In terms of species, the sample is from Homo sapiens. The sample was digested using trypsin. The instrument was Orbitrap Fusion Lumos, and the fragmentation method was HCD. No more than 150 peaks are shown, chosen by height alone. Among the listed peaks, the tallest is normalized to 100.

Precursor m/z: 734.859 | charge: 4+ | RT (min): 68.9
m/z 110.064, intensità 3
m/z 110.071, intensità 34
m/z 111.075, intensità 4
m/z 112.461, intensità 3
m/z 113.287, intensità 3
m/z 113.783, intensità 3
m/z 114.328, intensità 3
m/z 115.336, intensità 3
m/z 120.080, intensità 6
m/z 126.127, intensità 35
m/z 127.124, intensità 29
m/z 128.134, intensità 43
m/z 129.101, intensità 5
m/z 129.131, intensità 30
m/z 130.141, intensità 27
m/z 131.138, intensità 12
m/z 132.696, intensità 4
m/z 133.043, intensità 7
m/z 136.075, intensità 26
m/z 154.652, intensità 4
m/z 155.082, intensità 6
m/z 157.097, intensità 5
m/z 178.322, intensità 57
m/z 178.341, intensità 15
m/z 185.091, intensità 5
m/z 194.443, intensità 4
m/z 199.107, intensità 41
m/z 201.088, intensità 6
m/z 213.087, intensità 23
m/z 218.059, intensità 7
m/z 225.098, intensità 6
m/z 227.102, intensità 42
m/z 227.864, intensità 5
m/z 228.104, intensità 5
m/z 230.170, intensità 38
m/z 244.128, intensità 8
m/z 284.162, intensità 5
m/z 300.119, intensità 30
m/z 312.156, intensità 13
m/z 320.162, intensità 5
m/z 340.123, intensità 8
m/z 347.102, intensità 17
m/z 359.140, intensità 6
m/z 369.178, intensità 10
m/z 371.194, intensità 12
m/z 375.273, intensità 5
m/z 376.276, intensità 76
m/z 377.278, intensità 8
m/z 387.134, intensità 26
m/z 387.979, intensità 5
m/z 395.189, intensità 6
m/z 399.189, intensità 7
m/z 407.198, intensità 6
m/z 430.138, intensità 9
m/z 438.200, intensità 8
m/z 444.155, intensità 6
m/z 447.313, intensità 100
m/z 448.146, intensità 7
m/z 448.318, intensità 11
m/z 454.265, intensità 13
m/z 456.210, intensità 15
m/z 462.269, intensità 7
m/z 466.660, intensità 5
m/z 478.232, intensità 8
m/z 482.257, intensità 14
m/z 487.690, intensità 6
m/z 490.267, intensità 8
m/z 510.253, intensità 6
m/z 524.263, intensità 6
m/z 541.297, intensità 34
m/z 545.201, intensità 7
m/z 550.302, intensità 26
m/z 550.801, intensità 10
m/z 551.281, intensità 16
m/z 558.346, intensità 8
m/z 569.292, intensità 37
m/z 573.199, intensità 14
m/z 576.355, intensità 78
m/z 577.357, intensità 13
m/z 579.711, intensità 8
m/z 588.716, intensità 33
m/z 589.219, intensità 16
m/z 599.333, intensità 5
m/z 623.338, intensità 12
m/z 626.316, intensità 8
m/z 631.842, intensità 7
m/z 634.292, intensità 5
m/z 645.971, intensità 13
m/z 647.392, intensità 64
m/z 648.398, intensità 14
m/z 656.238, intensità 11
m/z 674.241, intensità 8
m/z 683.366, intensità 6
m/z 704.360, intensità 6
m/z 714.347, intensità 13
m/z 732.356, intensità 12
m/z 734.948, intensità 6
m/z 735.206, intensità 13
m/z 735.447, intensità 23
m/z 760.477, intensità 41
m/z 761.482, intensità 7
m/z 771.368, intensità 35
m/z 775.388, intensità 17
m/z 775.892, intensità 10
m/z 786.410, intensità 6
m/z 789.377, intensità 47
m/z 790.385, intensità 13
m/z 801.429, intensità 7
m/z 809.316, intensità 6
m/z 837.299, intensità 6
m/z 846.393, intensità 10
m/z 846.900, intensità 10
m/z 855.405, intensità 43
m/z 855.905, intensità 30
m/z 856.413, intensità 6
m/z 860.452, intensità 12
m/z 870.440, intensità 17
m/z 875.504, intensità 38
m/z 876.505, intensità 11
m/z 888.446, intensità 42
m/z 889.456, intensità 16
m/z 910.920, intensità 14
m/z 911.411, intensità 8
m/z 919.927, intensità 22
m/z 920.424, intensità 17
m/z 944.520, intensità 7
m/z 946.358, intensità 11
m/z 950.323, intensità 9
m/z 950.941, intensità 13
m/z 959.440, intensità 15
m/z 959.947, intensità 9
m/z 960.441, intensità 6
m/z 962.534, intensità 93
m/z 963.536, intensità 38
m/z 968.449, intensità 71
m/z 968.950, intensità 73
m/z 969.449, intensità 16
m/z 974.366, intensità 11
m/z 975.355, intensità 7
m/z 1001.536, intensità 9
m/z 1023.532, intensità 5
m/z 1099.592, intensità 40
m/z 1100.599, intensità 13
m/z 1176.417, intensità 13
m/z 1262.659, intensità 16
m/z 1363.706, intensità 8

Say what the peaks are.
110.07: immonium H, 111.08: immonium H iso1, 126.13: reporter ion, 127.12: reporter ion, 128.13: reporter ion, 129.13: reporter ion, 130.14: reporter ion, 131.14: reporter ion, 133.04: immonium C(cam), 136.08: immonium Y, 157.10: a2, 185.09: b2, 199.11: int(PE-CO), 201.09: int(AE), 213.09: int(PD), 218.06: int(C[Carbamidomethyl]G), 225.10: int(HS), 227.10: int(PE), 228.10: int(PE) iso1, 230.17: intact tag, 300.12: b3, 312.16: int(PDV), 320.16: int(YGV), 340.12: int(HSD), 347.10: int(EC[Carbamidomethyl]G), 369.18: int(PDVG), 371.19: a4, 376.28: y1, 377.28: y1 iso1, 387.13: int(PEC[Carbamidomethyl]), 399.19: b4, 438.20: b5-H2O, 444.16: int(PEC[Carbamidomethyl]G), 447.31: y2, 448.32: y2 iso1, 456.21: b5, 541.30: y8-H2O 2+, 550.30: y8 2+, 550.80: y8 2+ iso1, 551.28: b6-H2O, 558.35: y3-H2O, 569.29: b6, 573.20: int(PEC[Carbamidomethyl]GE), 576.36: y3, 577.36: y3 iso1, 645.97: y15 3+, 647.39: y4, 648.40: y4 iso1, 674.24: int(PEC[Carbamidomethyl]GET), 704.36: a7, 714.35: b7-H2O, 732.36: b7, 760.48: y5, 761.48: y5 iso1, 771.37: b8-H2O, 775.39: y12 2+, 775.89: y12 2+ iso1, 789.38: b8, 790.39: b8 iso1, 846.39: y13-H2O 2+, 846.90: y13-H2O 2+ iso1, 855.41: y13 2+, 855.91: y13 2+ iso1, 856.41: y13 2+ iso2, 860.45: a9, 870.44: b9-H2O, 875.50: y6, 876.51: y6 iso1, 888.45: b9, 889.46: b9 iso1, 910.92: y14-H2O 2+, 919.93: y14 2+, 920.42: y14 2+ iso1, 944.52: y7-H2O, 959.44: y15-H2O 2+, 959.95: y15-H2O 2+ iso1, 960.44: y15-H2O 2+ iso2, 962.53: y7, 963.54: y7 iso1, 968.45: y15 2+, 968.95: y15 2+ iso1, 969.45: y15 2+ iso2, 1001.54: b10, 1099.59: y8, 1100.60: y8 iso1, 1262.66: y9, 1363.71: y10

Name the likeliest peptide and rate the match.
SPDVGLYGVIPEC[Carbamidomethyl]GETYHSDLAEAK[TMT6plex], 98%

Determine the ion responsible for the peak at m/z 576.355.
For m/z 576.355, the assignment is y3: the last 3 residues (EAK), charge 1+.

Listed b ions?
b2, b3, b4, b5, b6, b7, b8, b9 and b10.